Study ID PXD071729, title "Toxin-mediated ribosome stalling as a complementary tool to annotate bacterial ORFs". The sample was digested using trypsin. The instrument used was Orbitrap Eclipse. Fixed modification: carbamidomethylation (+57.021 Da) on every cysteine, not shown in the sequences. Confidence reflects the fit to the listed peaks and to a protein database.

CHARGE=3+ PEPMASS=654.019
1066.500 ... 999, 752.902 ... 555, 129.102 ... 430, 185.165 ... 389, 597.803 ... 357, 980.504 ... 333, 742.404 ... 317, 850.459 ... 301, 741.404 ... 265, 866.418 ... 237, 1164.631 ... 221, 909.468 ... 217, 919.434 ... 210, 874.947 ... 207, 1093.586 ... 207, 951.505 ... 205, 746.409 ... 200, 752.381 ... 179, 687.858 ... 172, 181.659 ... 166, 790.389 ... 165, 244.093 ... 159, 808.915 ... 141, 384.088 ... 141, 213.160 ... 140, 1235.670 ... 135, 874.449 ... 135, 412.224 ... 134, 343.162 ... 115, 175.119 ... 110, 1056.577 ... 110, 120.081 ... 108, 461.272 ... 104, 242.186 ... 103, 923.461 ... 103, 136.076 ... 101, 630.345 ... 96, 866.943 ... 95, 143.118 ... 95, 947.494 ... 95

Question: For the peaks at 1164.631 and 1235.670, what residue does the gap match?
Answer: It works out to 71.039, which fits alanine (A) (residue mass 71.037).

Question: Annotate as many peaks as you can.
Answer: 129.102: y1-H2O+, 136.076: imm Y, 185.165: a2+, 213.160: b2+, 343.162: VNE internal, 461.272: y4+, 746.409: y7+, 752.902: y15++, 808.915: y16-NH3++, 874.449: y17++, 874.947: y17++ iso1, 909.468: y8+, 980.504: y9+, 1093.586: y10+, 1164.631: y11+, 1235.670: y12+

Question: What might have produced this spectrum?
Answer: IVNEPTAAALAYGLDKGEK
Conf.: very high

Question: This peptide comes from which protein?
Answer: Chaperone protein DnaK (dnaK, P9WMJ9), residues 144 to 162.

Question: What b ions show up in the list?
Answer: b2.